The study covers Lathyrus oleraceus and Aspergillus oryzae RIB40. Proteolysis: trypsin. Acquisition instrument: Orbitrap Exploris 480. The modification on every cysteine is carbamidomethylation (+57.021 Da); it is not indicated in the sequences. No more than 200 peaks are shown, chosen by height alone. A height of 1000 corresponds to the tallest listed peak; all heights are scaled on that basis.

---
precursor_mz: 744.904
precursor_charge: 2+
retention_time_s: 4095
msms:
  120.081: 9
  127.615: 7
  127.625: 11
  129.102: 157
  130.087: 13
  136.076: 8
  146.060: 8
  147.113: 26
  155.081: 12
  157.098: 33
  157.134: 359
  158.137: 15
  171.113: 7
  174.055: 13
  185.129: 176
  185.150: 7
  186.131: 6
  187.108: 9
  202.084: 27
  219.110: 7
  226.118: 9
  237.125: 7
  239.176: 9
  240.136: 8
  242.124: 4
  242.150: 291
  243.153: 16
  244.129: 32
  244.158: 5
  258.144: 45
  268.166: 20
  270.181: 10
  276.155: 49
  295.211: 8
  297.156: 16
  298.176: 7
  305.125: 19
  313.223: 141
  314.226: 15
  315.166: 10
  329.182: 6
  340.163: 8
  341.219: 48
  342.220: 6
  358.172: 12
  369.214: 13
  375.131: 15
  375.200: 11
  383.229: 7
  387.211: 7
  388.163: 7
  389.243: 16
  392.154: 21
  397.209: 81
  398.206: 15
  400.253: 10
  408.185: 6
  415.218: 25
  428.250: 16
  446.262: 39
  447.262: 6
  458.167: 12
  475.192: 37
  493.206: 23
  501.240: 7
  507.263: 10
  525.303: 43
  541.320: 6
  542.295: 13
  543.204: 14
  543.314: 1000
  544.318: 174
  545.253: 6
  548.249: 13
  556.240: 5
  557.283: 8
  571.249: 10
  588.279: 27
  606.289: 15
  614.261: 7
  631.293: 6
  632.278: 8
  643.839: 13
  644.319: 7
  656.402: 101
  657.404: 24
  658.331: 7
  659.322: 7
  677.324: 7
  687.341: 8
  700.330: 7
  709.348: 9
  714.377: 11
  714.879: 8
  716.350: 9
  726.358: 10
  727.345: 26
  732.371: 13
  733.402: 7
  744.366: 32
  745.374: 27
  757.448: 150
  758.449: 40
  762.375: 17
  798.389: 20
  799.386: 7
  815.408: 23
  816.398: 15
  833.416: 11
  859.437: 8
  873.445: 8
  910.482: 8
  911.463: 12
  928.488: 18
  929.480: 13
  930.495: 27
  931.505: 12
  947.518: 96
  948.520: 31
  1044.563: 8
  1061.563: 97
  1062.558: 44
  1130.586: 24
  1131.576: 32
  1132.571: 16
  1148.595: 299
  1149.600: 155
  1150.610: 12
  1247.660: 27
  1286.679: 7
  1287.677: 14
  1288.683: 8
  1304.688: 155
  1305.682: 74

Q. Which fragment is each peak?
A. 129.102 [y1-18]; 130.087 [y1-17]; 147.113 [y1]; 155.081 [int(PG)]; 157.098 [int(GV)]; 157.134 [a2]; 158.137 [a2 13C]; 171.113 [int(IG)]; 185.129 [b2]; 186.131 [b2 13C]; 187.108 [int(VS)]; 202.084 [int(SN)]; 226.118 [int(GVS-18)]; 242.150 [b3]; 243.153 [b3 13C]; 244.129 [int(GVS)]; 244.158 [b3 13C2]; 258.144 [y2-18]; 268.166 [int(IPG)]; 270.181 [int(IGV)]; 276.155 [y2]; 305.125 [int(NW(kyn))]; 313.223 [a4]; 314.226 [a4 13C]; 341.219 [b4]; 342.220 [b4 13C]; 358.172 [int(GVSN)]; 369.214 [int(TIPG)]; 389.243 [y3]; 392.154 [int(SNW(kyn))]; 397.209 [int(PGLE)]; 400.253 [a5]; 428.250 [b5]; 446.262 [y4]; 447.262 [y4 13C]; 493.206 [int(SNW(kyn)T)]; 525.303 [y5-18]; 542.295 [b6]; 543.314 [y5]; 544.318 [y5 13C]; 643.839 [y12-18^2]; 656.402 [y6]; 657.404 [y6 13C]; 732.371 [b7]; 757.448 [y7]; 758.449 [y7 13C]; 815.408 [b8-18]; 816.398 [b8-17]; 833.416 [b8]; 928.488 [b9-18]; 930.495 [y8-17]; 931.505 [y8-17 13C]; 947.518 [y8]; 948.520 [y8 13C]; 1061.563 [y9]; 1062.558 [y9 13C]; 1130.586 [y10-18]; 1131.576 [y10-17]; 1132.571 [y10-17 13C]; 1148.595 [y10]; 1149.600 [y10 13C]; 1150.610 [y10 13C2]; 1247.660 [y11]; 1286.679 [y12-18]; 1304.688 [y12]; 1305.682 [y12 13C]

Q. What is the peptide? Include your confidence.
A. AIGVSNW(kyn)TIPGLEK (fairly high, 90%)

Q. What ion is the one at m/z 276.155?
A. At m/z 276.155 the ion is y2, which denotes the last 2 residues (EK), charge 1+.

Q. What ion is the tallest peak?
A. The ion observed at m/z 543.314 is y5. It represents the last 5 residues (PGLEK), charge 1+.